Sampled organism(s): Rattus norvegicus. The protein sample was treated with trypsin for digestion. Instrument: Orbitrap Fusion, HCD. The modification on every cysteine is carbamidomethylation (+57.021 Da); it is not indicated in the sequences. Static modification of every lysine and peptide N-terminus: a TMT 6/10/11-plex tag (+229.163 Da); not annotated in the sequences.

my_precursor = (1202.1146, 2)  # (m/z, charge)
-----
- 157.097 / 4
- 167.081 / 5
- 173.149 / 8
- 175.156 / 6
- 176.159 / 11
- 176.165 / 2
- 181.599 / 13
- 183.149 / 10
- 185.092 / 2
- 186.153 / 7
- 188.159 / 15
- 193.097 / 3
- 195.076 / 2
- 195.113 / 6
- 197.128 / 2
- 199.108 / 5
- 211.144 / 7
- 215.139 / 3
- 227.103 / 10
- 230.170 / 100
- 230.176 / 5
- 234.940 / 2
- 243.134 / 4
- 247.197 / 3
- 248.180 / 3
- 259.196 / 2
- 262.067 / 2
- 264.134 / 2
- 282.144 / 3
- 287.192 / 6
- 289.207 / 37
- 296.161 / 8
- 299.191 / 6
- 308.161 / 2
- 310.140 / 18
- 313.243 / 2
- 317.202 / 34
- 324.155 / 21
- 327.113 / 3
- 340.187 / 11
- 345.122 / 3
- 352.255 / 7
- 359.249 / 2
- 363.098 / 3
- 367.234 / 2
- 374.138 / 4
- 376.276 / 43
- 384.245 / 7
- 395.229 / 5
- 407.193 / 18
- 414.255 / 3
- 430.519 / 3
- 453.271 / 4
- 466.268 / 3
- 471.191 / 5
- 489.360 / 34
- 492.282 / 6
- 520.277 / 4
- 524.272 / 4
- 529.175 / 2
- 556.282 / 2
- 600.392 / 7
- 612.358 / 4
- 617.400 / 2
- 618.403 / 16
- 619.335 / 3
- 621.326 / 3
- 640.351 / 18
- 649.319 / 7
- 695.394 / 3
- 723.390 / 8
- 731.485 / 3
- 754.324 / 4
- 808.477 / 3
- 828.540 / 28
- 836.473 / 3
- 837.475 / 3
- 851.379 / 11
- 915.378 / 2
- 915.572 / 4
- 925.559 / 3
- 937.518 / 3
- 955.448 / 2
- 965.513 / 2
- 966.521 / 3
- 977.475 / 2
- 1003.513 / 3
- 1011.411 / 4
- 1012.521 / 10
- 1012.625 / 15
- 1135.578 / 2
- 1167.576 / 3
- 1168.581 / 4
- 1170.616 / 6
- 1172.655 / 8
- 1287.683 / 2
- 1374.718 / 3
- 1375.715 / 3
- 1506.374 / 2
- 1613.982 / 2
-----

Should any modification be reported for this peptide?
Yes, it bears oxidation on M5.

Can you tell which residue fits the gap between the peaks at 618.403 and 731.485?
The step is 113.082; leucine or isoleucine (L/I) has residue mass 113.084 and matches it.

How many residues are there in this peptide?
Its length is 17 residues.

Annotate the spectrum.
y1 +K 376.28
y2 +L 489.36
y3 +E 618.40
y4 +L 731.49
y5 +P 828.54
y6 +S 915.57
y7 +P 1012.63
y8 +C 1172.66
y9 +D 1287.68
y10 +S 1374.72
b1 +S 317.20
b2 +P 414.26
b4 +PE 640.35
y1-NH3 359.25
y3-H2O 600.39
b5-CH4SO 723.39
b6-CH4SO 836.47
b7-CH4SO 965.51
b9-CH4SO 1167.58
a1 289.21
a4 612.36
internal PSP-H2O 264.13
internal PSP 282.14
internal PPE 324.16
internal CPS-H2O 327.11
internal PLE 340.19
internal CPS 345.12
internal SDC 363.10
internal PEM(+15.99) 374.14
internal PSPL 395.23
internal PLEL 453.27
internal PPEM(+15.99) 471.19
internal PSPLE 524.27
cleaved tag 230.17
b6-CH4SO isotope 837.48
b7-CH4SO isotope 966.52
b9-CH4SO isotope 1168.58
y10 isotope 1375.72

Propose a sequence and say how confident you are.
#1 SPPEM(+15.99)LESDCPSPLELK, probability 99%

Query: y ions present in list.
y1, y2, y3, y4, y5, y6, y7, y8, y9 and y10.

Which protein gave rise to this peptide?
Dual specificity calcium/calmodulin-dependent 3',5'-cyclic nucleotide phosphodiesterase 1B (Pde1b, Q01066), residues 7 to 23.